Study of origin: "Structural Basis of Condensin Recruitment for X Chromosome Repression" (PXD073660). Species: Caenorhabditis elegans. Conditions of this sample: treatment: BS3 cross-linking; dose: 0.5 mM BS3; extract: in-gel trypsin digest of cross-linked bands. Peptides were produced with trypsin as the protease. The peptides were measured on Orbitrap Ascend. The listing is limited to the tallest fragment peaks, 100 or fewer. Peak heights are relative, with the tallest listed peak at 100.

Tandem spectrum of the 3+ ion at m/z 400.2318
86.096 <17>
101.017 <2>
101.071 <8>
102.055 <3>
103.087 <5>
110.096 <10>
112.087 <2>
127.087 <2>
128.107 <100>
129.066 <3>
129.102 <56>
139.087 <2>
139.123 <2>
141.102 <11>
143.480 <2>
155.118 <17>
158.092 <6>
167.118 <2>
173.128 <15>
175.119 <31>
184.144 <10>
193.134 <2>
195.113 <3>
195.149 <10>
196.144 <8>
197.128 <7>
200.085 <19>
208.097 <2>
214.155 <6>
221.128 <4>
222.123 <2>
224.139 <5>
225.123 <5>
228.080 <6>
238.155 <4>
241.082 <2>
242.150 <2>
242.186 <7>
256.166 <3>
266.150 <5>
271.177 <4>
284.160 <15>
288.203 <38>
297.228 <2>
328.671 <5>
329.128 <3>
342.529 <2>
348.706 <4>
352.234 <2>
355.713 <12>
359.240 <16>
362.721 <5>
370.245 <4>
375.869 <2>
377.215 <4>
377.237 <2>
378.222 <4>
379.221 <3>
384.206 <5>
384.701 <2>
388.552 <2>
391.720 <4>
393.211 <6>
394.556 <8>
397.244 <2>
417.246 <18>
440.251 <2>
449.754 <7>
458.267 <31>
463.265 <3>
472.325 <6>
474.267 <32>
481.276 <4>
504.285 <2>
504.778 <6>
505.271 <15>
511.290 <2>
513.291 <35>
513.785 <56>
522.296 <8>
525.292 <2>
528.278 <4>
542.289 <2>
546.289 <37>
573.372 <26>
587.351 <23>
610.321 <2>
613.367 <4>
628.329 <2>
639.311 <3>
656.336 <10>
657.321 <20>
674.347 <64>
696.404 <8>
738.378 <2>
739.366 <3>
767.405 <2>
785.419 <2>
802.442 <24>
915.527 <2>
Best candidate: (+42.01)-LQLKQEEIR
How sure: good, 90%
Could also be: nothing close
Modifications: acetylation on the N-terminus
Intensity explained: 58%
Bonds covered: 8 of 8
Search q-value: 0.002
Protein match: Chromosome condensation protein dpy-27 (dpy-27, P48996)
Position in protein: 807-815
Species: Caenorhabditis elegans
Stretches of unproven order: none
Ion assignments:
86.096  imm. L/I
101.071  imm. Q
102.055  imm. E
112.087  imm. R-NH3
128.107  a1+
158.092  y1-NH3+
175.119  y1+
214.155  internal QL-CO
242.150  internal QL
242.186  internal LK
256.166  a2+
266.150  b2-H2O+
271.177  y2-NH3+
284.160  b2+
288.203  y2+
328.671  y5-H2O++
370.245  internal QLK
391.720  b6++
393.211  y6-NH3++
394.556  precursor-NH3+++
397.244  b3+
417.246  y3+
449.754  y7-NH3++
458.267  y7++
513.291  y8-H2O++
513.785  y8-NH3++
522.296  y8++
528.278  y4-H2O+
546.289  y4+
656.336  y5-H2O+
657.321  y5-NH3+
674.347  y5+
785.419  y6-NH3+
802.442  y6+
915.527  y7+